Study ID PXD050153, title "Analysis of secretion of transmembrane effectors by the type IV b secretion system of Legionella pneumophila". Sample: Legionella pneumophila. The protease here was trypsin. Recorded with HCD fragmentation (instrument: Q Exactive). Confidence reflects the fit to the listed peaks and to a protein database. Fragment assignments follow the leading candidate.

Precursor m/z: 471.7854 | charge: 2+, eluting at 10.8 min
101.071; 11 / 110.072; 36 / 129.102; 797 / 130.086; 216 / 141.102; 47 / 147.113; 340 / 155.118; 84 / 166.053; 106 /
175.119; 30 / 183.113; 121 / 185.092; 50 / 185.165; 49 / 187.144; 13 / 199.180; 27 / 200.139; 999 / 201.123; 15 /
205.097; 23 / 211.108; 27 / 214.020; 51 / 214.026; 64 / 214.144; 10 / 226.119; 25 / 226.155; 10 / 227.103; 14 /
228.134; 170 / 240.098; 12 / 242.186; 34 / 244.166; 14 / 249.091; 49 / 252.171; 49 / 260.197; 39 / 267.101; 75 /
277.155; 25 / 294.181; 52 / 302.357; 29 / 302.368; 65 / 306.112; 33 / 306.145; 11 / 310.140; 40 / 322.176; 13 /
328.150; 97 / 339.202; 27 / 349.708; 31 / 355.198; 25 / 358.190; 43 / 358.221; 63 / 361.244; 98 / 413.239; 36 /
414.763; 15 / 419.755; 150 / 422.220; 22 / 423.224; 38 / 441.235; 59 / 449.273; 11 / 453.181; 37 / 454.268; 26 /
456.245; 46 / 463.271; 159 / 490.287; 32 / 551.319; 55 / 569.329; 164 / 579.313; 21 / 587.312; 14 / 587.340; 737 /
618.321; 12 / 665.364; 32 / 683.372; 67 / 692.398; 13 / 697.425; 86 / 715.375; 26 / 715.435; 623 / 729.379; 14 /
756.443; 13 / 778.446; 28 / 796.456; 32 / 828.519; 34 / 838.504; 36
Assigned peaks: 147.113 y1 | 260.197 y2 | 361.244 y3 | 490.287 y4 | 587.340 y5 | 715.435 y6 | 358.221 y6^2 | 828.519 y7 | 414.763 y7^2 | 228.134 b2 | 683.372 b6 | 796.456 b7 | 129.102 y1-H2O | 130.086 y1-NH3 | 242.186 y2-H2O | 569.329 y5-H2O | 697.425 y6-H2O | 349.708 y6-NH3^2 | 211.108 b2-NH3 | 339.202 b3-NH3 | 665.364 b6-H2O | 778.446 b7-H2O | 200.139 a2 | 463.271 parent-NH3^2 | 226.155 internal-KP | 227.103 internal-PE | 310.140 internal-PET-H2O | 328.150 internal-PET | 355.198 internal-KPE | 441.235 internal-PETI | 456.245 internal-KPET
Call: NIKPETIK
Estimated probability: 99%
Modifications: none
Explained intensity: 75%
Bond coverage: 7 of 7
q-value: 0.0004